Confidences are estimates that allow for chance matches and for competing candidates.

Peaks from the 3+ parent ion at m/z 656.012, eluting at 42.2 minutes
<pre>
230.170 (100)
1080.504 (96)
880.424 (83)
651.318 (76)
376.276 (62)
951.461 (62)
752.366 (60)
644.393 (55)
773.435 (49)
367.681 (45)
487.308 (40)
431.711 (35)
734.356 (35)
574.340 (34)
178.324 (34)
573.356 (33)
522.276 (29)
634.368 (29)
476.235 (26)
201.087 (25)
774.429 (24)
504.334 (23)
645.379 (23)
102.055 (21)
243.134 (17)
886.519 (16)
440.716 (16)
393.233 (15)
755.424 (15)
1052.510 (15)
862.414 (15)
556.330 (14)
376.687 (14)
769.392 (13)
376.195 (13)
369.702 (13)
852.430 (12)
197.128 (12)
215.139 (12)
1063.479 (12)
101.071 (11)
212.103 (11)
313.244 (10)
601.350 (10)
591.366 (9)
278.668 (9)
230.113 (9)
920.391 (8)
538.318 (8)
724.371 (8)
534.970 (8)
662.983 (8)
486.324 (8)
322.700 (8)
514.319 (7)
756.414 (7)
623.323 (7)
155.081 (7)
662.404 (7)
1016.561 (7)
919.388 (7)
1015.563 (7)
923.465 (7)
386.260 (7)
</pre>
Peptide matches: none found
Neutral mass: 1965.014 Da

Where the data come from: The sample was obtained from Mus musculus. Recorded for this sample: strain: C57BL/6J; material: quadriceps muscle; extract: TiO2 phosphopeptide enrichment (acetyl-lysine flow-through); sex: male; mixed groups: young, aged, aged + Corylin, pooled reference. Digestion protease: trypsin. The data come from Orbitrap Fusion Lumos.